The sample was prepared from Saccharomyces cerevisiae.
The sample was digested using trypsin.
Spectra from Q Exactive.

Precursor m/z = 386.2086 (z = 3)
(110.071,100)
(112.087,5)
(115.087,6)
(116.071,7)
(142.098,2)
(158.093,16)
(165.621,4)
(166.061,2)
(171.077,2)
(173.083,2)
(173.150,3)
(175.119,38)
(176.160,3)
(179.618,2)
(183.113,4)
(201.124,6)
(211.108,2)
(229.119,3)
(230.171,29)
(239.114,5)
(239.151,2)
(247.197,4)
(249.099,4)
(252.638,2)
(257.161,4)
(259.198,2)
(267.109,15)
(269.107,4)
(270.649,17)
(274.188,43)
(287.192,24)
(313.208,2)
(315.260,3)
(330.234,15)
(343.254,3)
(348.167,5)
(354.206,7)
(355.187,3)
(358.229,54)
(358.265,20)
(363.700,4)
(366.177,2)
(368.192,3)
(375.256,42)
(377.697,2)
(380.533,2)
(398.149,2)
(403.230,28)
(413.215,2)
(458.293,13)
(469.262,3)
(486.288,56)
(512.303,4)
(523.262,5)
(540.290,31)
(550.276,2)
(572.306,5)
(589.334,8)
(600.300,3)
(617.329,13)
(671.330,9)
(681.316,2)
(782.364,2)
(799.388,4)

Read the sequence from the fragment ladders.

The neutral mass calculated from the precursor m/z 386.2086 and charge 3+ is 1155.604 Da.

y series, C-terminal residue first, counted from water plus a proton (19.018):
y1 175.119: +156.101 = R
y2 274.188: +99.069 = V
y3 403.230: +129.042 = E
y4 540.290: +137.060 = H
y5 671.330: +131.040 = M
y6 799.388: +128.058 = Q
Going from the last y ion to the whole peptide (MH+): 357.22 = Q with the terminal +229.16

The b series goes from the N-terminus, and its starting value is a proton (1.007):
b1 358.229: +357.222 = Q with the terminal +229.16
b2 486.288: +128.059 = Q
b3 617.329: +131.041 = M

Peptide matched to the spectrum: [+229.1629]-QQMHEVR, computed mass 1155.602 Da.

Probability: 99%
Fragment matches: 175.119 [y1 +R], 274.188 [y2 +V], 403.230 [y3 +E], 540.290 [y4 +H], 270.649 [y4++], 671.330 [y5 +M], 799.388 [y6 +Q], 358.229 [b1 +[+229.1629]-Q], 486.288 [b2 +Q], 617.329 [b3 +M], 377.697 [b4++ +H], 158.093 [y1-NH3], 257.161 [y2-NH3], 523.262 [y4-NH3], 782.364 [y6-NH3], 469.262 [b2-NH3], 600.300 [b3-NH3], 330.234 [a1], 458.293 [a2], 589.334 [a3], 380.533 [p-NH3+++], 201.124 [EV-CO internal], 211.108 [EV-H2O internal], 229.119 [EV internal], 239.114 [HE-CO internal], 249.099 [HE-H2O internal], 267.109 [HE internal], 269.107 [MH internal], 348.167 [HEV-H2O internal], 366.177 [HEV internal], 398.149 [MHE internal], 110.071 [H immonium], 112.087 [R-NH3 immonium], 230.171 [intact tag]